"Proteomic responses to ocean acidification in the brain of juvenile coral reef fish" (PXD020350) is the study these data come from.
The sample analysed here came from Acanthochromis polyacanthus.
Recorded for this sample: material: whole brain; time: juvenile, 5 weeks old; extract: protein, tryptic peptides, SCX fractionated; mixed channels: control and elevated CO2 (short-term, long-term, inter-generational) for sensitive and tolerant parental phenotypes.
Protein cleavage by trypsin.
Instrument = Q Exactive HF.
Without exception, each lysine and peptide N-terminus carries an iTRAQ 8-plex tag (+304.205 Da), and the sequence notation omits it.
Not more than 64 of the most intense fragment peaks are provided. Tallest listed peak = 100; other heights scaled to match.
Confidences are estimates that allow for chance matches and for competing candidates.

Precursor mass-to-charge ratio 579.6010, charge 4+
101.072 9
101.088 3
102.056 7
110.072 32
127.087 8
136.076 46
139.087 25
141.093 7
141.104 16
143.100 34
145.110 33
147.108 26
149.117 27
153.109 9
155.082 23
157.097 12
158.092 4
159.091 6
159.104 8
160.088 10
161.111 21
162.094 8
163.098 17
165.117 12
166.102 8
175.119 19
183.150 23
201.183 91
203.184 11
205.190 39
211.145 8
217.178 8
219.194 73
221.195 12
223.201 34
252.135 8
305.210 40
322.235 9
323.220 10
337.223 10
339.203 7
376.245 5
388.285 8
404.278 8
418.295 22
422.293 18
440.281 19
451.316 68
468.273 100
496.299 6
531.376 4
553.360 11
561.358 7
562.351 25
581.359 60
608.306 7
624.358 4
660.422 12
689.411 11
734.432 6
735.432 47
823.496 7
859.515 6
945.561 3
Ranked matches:
1. YLPGPLQDMLKK, probability 90%
Cleavages seen: 5 of 11; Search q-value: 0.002; Order not fixed by the main ion series: P3-G4, P5-L6, Q7-K11
Assignments:
ion	m/z
Imm-Q	101.07
Imm-Y	136.08
internal PGP	252.14
intact tag	305.21
internal PLQ	339.20
a1	440.28
y1	451.32
b1	468.27
a2	553.36
b2	581.36
b4	735.43
y10-17^2	859.52
b6	945.56